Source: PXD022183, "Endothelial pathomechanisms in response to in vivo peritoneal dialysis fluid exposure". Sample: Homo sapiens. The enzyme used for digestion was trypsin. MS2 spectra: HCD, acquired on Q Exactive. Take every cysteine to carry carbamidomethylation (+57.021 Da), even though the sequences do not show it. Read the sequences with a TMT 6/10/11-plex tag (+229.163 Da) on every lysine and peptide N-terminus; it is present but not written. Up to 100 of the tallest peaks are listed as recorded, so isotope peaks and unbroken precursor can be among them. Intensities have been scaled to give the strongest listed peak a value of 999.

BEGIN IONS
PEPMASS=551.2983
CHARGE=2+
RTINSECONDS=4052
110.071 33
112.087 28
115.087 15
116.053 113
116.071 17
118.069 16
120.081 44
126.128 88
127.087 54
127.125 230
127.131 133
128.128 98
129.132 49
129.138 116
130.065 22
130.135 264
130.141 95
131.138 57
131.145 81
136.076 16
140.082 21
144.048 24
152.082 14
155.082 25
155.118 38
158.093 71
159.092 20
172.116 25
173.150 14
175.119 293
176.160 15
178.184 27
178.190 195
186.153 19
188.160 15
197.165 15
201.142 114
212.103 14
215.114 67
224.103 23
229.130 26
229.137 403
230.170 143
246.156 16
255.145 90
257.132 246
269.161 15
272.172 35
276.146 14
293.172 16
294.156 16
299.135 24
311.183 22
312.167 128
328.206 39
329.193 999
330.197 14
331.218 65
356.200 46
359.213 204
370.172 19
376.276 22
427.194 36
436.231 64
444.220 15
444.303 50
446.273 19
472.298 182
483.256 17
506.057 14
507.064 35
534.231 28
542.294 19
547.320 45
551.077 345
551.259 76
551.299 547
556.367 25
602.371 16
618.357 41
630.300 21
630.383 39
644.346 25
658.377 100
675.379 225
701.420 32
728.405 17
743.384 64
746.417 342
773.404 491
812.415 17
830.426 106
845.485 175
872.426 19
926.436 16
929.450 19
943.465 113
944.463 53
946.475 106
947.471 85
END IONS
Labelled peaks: {"112.09": "imm(R-NH3)", "126.13": "reporter ion", "127.09": "int GP-CO", "127.13": "reporter ion", "127.13": "reporter ion", "128.13": "reporter ion", "129.13": "reporter ion", "129.14": "reporter ion", "130.14": "reporter ion", "130.14": "reporter ion", "131.14": "reporter ion", "131.15": "reporter ion", "155.08": "int GP", "158.09": "y1-NH3", "159.09": "imm(W)", "175.12": "y1", "230.17": "tag ion", "255.15": "y2-NH3", "272.17": "y2", "311.18": "y3-H2O", "312.17": "y3-NH3", "329.19": "y3", "330.20": "y3 13C", "331.22": "a1", "359.21": "b1", "427.19": "y4-NH3", "444.22": "y4", "444.30": "a2", "472.30": "b2", "542.29": "p-H2O++", "551.30": "p++", "630.30": "y5", "630.38": "a3", "658.38": "b3", "743.38": "y6", "773.40": "b4", "812.42": "b5-H2O", "830.43": "b5"}
Ranking:
* ELWDGPR [99%]
Calculated monoisotopic mass: 1100.5817 Da; Precursor error: +0.3 ppm; Share of listed intensity explained: 57%; Bond coverage: 6 of 6; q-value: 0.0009; Organism: Homo sapiens; Precursor neutral mass: 1100.582 Da; Stretches of unproven order: none